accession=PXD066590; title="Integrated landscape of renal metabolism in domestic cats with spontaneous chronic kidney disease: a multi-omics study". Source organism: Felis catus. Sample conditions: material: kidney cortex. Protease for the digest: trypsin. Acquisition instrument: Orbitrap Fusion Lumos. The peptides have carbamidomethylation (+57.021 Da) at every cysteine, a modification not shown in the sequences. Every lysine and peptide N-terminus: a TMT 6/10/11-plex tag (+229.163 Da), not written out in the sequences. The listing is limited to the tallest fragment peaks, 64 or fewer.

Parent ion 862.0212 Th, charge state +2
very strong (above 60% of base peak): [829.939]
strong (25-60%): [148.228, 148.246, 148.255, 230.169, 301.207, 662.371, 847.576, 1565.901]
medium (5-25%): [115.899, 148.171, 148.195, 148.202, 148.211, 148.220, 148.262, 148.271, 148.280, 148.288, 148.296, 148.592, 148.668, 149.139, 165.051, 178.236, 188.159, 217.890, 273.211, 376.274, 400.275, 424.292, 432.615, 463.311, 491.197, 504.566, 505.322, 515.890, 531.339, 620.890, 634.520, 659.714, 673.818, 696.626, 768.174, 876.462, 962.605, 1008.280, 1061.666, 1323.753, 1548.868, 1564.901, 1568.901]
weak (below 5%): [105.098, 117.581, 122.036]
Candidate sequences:
* AVFDVDNKK 0.99
Error: -0.4 ppm
Intensity explained: 33%
Cleavages seen: 6 of 8
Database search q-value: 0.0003
Protein's organism: Felis catus
Peak annotations:
ion	m/z
cleaved tag	230.169
a1	273.211
b1	301.207
y1	376.274
b2	400.275
y5²⁺	531.339
b4	662.371
y3	847.576
b6	876.462
y4	962.605
y5	1061.666
y7	1323.753